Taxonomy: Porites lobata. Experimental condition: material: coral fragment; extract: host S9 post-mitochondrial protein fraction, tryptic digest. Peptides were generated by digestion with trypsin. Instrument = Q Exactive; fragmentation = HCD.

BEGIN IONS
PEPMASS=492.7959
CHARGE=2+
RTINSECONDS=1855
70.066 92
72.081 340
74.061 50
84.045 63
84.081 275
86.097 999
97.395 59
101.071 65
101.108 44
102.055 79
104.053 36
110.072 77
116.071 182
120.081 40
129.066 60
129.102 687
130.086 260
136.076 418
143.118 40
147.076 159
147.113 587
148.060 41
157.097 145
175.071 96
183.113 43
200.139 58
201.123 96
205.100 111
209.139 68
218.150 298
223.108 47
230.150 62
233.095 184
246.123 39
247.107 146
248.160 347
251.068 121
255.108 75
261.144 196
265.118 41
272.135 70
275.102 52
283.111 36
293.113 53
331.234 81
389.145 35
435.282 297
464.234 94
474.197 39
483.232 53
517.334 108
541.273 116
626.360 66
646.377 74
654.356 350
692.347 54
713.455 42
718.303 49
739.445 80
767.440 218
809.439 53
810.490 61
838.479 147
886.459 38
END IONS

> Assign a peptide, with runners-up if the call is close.
DRPTAILAK - 99%

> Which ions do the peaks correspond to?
{"Imm-P": 70.066, "Imm-T": 74.061, "Imm-K-NH3": 84.081, "Imm-L/I": 86.097, "Imm-K": 101.108, "y1-H2O": 129.102, "y1-NH3": 130.086, "y1": 147.113, "y2-H2O": 200.139, "y2-NH3": 201.123, "y2": 218.150, "b2-NH3": 255.108, "b2": 272.135, "y3": 331.234, "y8++": 435.282, "b5": 541.273, "a6": 626.360, "b6": 654.356, "y7": 713.455, "a7": 739.445, "b7": 767.440, "b8": 838.479}